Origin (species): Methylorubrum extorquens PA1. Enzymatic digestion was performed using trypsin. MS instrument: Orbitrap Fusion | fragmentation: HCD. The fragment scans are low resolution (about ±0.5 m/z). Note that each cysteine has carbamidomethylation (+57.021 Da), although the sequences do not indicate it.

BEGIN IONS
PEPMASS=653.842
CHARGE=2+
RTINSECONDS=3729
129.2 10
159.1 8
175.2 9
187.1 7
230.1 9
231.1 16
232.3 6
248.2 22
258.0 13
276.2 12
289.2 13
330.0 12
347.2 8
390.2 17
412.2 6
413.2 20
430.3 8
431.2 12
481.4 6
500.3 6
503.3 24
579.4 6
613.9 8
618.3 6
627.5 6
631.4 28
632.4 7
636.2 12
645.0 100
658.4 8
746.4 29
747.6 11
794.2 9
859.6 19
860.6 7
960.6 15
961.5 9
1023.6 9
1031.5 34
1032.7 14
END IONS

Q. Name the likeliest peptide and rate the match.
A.
1. QFATLDQLTGGR (prob. 0.99)

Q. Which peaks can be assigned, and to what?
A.
175.2 y1
248.2 a2
258.0 b2-H2O
276.2 b2
289.2 y3
330.0 b3-NH3
347.2 b3
390.2 y4
430.3 b4-H2O
431.2 b4-NH3
503.3 y5
631.4 y6
632.4 y6 isotope
645.0 p-H2O++
658.4 b6-H2O
746.4 y7
747.6 y7 isotope
859.6 y8
860.6 y8 isotope
960.6 y9
961.5 y9 isotope
1031.5 y10
1032.7 y10 isotope

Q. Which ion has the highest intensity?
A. Assignment for m/z 645.0: p-H2O++, i.e. the whole peptide after loss of water.

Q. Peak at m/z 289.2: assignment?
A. That peak, m/z 289.2, is y3: the last 3 residues (GGR), charge 1+.

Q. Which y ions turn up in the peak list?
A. y1, y3, y4, y5, y6, y7, y8, y9 and y10.

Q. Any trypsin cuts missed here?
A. None.